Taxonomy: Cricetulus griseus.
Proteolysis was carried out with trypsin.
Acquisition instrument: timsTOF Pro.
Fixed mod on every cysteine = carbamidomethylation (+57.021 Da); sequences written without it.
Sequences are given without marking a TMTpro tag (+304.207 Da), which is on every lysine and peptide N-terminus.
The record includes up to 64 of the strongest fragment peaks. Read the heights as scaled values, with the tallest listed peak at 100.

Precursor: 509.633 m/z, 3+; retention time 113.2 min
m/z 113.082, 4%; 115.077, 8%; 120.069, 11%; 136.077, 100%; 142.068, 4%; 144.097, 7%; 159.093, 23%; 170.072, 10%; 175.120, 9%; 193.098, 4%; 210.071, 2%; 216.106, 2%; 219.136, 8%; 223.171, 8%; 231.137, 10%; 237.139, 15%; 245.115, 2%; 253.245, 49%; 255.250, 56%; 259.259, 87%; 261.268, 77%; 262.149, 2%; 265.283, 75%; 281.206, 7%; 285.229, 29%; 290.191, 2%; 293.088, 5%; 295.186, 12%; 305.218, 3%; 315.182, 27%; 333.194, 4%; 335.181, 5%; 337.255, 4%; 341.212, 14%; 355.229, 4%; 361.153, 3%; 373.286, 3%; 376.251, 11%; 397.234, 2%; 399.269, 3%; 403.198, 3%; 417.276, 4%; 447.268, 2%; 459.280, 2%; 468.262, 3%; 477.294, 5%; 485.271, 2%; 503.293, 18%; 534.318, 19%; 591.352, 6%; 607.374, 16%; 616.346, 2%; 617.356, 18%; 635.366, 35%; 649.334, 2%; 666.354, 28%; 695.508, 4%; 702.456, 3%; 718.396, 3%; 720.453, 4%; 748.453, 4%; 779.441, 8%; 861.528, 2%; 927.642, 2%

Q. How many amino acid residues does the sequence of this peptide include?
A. Length: 12 residues.

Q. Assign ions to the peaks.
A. 136.077 is immonium Y; 175.120 is y1; 262.149 is y2; 315.182 is y3-H2O; 333.194 is y3; 376.251 is b1; 459.280 is b2-H2O; 477.294 is b2; 503.293 is y5; 534.318 is b3; 607.374 is a4; 617.356 is b4-H2O; 635.366 is b4; 649.334 is y6-NH3; 666.354 is y6; 720.453 is a5; 748.453 is b5; 779.441 is y7; 861.528 is b6

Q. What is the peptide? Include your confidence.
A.
#1 ATGTLLYGLASR: very strong